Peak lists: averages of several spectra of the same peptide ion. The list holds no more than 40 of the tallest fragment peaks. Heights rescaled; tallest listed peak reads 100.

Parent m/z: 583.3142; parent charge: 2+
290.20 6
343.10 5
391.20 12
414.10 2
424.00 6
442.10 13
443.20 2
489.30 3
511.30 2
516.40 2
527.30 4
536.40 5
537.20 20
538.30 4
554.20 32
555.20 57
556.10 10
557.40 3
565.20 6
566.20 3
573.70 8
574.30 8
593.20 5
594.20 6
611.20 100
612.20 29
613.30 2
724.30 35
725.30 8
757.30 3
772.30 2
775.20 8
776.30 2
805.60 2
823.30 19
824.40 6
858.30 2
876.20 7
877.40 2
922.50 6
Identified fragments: 290.20 (y(2)); 343.10 (b(4)); 391.20 (y(3)); 442.10 (b(5)); 443.20 (b(5) iso1); 511.30 (y(9)^2); 527.30 (a(6)); 537.20 (b(6)-18 or y(4)-17); 554.20 (y(4)); 555.20 (b(6)); 556.10 (b(6) iso1); 574.30 (prec-18^2); 593.20 (y(5)-18); 611.20 (y(5)); 724.30 (y(6)); 725.30 (y(6) iso1); 757.30 (b(8)-18); 775.20 (b(8)); 776.30 (b(8) iso1); 823.30 (y(7)); 824.40 (y(7) iso1); 858.30 (b(9)-18); 922.50 (y(8))
Top candidate: GSVVVLGYTDR (99%)
Chemical formula: C51H84N14O17
Matched intensity: 80%
Protein: Outer membrane protein A (ompA, P0A910)
Protein's organism: Escherichia coli
Residues whose order the peaks leave open: G1-S2, D10-R11

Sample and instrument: Sample origin: Escherichia coli. How were the ions fragmented? By CID. Fragment m/z values are accurate only to about 0.5.